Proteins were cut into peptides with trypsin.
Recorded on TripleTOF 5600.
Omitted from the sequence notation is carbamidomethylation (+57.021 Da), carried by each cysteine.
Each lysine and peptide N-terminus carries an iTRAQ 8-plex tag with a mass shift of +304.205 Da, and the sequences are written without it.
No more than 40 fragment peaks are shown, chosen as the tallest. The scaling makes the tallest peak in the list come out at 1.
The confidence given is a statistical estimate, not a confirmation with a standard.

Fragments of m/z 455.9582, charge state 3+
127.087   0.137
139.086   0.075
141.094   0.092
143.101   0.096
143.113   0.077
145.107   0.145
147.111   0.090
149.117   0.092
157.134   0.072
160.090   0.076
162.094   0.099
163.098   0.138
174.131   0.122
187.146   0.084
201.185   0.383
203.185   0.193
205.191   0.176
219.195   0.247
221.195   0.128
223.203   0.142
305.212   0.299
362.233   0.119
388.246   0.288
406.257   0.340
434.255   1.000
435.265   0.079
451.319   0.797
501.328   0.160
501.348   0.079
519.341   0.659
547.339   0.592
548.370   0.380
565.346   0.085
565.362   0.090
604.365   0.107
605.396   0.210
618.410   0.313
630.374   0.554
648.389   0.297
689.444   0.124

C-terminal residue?
That is lysine (K).

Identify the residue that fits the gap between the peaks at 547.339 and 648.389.
The gap comes to 101.050. The residue that fits is threonine (T), residue mass 101.048.

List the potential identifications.
1. ELTIGPK: 0.98

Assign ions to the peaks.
[(305.212, "tag ion"), (406.257, "a1"), (434.255, "b1"), (451.319, "y1"), (519.341, "a2"), (547.339, "b2"), (548.370, "y2"), (605.396, "y3"), (630.374, "b3-H2O"), (648.389, "b3")]

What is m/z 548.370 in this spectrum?
That peak, m/z 548.370, is y2: the last 2 residues (PK), charge 1+.